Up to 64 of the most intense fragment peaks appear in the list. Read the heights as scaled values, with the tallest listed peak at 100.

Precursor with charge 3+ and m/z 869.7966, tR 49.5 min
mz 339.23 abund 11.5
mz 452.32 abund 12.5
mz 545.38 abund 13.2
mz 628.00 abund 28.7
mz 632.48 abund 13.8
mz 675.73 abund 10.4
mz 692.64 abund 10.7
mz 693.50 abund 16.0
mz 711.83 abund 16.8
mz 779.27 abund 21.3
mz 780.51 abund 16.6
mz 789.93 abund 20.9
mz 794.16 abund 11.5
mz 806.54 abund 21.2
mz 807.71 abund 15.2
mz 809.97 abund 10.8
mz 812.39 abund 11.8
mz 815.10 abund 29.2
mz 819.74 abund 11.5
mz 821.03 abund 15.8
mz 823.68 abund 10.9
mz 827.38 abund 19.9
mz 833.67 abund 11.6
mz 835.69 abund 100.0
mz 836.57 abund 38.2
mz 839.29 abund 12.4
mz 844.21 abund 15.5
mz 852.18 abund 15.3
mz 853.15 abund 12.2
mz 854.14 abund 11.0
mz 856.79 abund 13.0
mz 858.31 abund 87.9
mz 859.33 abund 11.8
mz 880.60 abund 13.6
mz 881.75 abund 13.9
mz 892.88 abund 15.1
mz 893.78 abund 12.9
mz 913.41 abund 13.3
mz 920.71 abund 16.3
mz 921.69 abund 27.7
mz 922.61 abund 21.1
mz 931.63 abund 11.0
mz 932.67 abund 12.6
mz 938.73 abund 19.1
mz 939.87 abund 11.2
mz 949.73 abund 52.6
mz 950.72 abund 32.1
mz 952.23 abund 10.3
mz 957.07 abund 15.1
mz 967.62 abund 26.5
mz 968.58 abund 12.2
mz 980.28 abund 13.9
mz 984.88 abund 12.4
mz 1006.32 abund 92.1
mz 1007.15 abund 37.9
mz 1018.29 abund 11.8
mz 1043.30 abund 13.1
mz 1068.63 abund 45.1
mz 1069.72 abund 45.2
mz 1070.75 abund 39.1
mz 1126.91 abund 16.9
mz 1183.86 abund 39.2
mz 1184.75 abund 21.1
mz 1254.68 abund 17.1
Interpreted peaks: 339.23 (b3-NH3) | 452.32 (b4-NH3) | 545.38 (y4) | 628.00 (y11++) | 632.48 (y5) | 693.50 (b6-NH3) | 806.54 (b7-NH3) | 821.03 (b14++ or b21+++) | 823.68 (b7) | 835.69 (y14++) | 880.60 (y7) | 892.88 (y15++) | 938.73 (b8) | 939.87 (b8 isotope) | 949.73 (y16++) | 967.62 (y8) | 968.58 (y8 isotope) | 1006.32 (y17++) | 1068.63 (y9) | 1126.91 (y19++) | 1183.86 (y20++) | 1254.68 (y11)
Call: QLNLKLLDNWDSVTSTFSKLRE - confident, 99%
Modifications: none
Chemical formula: C116H187N31O37
Theoretical neutral mass: 2606.3704 Da
Bonds covered: 12 of 21
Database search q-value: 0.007
Species: Homo sapiens
Observed mass: 2606.368 Da

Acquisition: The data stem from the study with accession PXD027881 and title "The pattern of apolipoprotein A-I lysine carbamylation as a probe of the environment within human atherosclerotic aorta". The sample was taken from Homo sapiens. Enzyme used for proteolysis: Glu-C. Which instrument and fragmentation? Orbitrap Fusion Lumos and CID. MS2 resolution: low (0.5 m/z tolerance).